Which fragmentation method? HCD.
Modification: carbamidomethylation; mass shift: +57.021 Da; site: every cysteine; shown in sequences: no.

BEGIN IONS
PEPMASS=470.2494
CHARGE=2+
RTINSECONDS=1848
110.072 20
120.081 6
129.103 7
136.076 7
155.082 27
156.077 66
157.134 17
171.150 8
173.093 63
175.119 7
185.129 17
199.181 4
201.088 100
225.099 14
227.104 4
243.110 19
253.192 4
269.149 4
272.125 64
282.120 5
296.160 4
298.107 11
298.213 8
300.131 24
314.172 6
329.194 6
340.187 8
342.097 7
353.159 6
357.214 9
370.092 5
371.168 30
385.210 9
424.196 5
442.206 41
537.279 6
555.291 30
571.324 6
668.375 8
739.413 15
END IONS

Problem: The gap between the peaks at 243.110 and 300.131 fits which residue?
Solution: gap=57.021; residue=glycine (G); residue mass=57.021

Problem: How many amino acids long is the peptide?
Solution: Its length is 10 residues.

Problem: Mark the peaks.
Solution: 156.077 -> y1, 243.110 -> y2, 300.131 -> y3, 371.168 -> y4, 442.206 -> y5, 555.291 -> y6, 668.375 -> y7, 739.413 -> y8, 201.088 -> b2, 272.125 -> b3, 385.210 -> b4, 225.099 -> y2-H2O, 282.120 -> y3-H2O, 353.159 -> y4-H2O, 424.196 -> y5-H2O, 537.279 -> y6-H2O, 173.093 -> a2, 357.214 -> a4, 157.134 -> int(AL-CO), 185.129 -> int(AL), 296.160 -> int(EAL-H2O), 298.213 -> int(ALL), 314.172 -> int(EAL), 110.072 -> immonium H

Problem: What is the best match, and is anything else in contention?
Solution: AEALLAAGSH
Posterior probability: 99%

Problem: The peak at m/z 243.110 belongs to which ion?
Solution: The peak at m/z 243.110 is y2: the last 2 residues (SH), charge 1+.

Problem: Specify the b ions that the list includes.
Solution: b2, b3 and b4.